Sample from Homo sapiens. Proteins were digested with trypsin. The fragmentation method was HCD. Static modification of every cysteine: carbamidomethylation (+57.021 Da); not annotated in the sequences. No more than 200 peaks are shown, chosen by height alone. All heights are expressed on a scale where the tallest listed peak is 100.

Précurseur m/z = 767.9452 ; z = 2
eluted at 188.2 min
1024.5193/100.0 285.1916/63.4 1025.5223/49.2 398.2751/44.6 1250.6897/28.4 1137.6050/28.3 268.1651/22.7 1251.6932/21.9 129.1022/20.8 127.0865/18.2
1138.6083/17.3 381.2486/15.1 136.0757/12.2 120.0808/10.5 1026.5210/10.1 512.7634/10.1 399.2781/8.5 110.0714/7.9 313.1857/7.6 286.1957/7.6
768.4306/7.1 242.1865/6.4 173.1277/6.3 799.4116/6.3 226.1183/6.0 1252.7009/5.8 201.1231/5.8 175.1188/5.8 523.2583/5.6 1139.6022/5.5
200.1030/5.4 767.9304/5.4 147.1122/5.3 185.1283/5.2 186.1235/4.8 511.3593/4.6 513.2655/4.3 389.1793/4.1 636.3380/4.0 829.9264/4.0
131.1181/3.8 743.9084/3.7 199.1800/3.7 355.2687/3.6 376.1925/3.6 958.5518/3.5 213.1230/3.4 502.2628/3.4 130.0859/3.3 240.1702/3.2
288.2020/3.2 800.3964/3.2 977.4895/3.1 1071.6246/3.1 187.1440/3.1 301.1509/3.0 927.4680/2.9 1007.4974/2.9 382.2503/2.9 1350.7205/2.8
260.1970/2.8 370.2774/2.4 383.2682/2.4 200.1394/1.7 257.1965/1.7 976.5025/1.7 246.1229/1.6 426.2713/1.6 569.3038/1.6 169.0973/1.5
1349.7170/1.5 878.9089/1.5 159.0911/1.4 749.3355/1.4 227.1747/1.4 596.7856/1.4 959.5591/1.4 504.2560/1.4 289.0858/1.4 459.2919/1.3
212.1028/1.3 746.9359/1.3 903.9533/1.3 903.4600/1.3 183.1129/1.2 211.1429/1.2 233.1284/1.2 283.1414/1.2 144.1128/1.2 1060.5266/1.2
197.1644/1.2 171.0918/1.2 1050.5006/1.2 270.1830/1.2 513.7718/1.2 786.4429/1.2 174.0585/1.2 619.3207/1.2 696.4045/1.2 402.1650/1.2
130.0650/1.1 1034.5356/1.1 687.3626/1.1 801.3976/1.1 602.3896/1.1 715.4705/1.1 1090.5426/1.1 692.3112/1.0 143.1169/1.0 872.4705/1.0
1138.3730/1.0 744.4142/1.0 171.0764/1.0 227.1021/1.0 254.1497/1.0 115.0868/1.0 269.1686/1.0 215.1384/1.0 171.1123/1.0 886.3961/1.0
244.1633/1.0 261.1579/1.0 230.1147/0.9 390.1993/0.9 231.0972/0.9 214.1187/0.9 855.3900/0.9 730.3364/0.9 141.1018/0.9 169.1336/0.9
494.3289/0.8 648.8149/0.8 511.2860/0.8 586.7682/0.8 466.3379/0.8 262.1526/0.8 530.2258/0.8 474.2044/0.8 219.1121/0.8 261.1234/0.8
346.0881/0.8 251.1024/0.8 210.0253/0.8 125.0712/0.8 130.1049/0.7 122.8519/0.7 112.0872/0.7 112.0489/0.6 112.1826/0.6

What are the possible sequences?
(carb)-IKILPQYIFNSR
Estimated probability: 99%

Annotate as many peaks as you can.
imm(R-NH3)	112.09
imm(F)	120.08
a1	129.10
a1 iso1	130.10
imm(Y)	136.08
y1	175.12
internal IL-CO	199.18
internal LP	211.14
internal PQ	226.12
internal IL	227.17
internal KI	242.19
a2	257.20
internal IF	261.16
y2	262.15
b2-NH3	268.17
b2-NH3 iso1	269.17
b2	285.19
b2 iso1	286.20
internal KIL	355.27
a3	370.28
y3	376.19
b3-NH3	381.25
b3-NH3 iso1	382.25
internal PQY	389.18
b3	398.28
b3 iso1	399.28
b4-NH3	494.33
internal LPQY	502.26
y8-NH3(2+)	504.26
b4	511.36
y8(2+)	512.76
y8(2+) iso1	513.27
y8(2+) iso2	513.77
y4	523.26
y9(2+)	569.30
y5-NH3	619.32
y6	799.41
y7	927.47
y8-NH3	1007.50
y8	1024.52
y8 iso1	1025.52
y8 iso2	1026.52
y9	1137.61
y9 iso1	1138.61
y9 iso2	1139.60
y10	1250.69
y10 iso1	1251.69
y10 iso2	1252.70

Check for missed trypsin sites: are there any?
Cleavage did not occur after K2; the total is 1.

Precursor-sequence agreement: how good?
The deviation from the calculated m/z of 767.9407 is +5.9 ppm.